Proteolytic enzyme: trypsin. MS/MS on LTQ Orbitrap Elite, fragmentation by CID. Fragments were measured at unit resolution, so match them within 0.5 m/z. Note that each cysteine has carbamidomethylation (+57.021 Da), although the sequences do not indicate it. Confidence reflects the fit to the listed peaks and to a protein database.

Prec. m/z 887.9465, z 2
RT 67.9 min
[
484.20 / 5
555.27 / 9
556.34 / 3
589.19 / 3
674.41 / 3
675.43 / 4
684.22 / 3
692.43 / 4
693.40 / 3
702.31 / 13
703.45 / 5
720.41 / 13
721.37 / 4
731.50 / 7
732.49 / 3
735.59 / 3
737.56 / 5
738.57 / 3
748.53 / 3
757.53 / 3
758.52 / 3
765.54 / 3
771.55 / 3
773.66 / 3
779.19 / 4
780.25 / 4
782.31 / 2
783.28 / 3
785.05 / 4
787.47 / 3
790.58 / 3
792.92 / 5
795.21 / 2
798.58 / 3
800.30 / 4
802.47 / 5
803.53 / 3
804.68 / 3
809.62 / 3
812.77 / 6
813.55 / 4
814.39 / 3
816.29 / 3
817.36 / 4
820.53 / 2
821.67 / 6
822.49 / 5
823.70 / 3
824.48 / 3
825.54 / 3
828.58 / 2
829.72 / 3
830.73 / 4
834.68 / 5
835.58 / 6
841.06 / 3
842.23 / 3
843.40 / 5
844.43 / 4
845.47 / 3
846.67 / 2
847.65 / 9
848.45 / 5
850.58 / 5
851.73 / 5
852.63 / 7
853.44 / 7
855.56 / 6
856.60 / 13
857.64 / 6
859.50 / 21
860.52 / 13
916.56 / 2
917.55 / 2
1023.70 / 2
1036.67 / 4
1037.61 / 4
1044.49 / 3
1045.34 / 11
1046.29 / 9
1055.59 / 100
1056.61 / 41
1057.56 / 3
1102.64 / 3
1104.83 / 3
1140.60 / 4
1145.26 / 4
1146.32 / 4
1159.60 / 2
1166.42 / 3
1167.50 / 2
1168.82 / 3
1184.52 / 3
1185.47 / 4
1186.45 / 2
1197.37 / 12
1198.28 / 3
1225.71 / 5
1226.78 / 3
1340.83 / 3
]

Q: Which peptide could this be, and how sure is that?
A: AFSEDGLPVGAGLEDLGK
Probability correct: 99%

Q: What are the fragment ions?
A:
589.19 b6-H2O
674.41 y6
692.43 a7
702.31 b7-H2O
703.45 b7-H2O isotope
720.41 b7
721.37 b7 isotope
731.50 y7
732.49 y7 isotope
802.47 y8
803.53 y8 isotope
817.36 b8
859.50 y9
860.52 y9 isotope
916.56 b9
1037.61 y11-H2O
1044.49 b11
1055.59 y11
1056.61 y11 isotope
1225.71 y13
1226.78 y13 isotope
1340.83 y14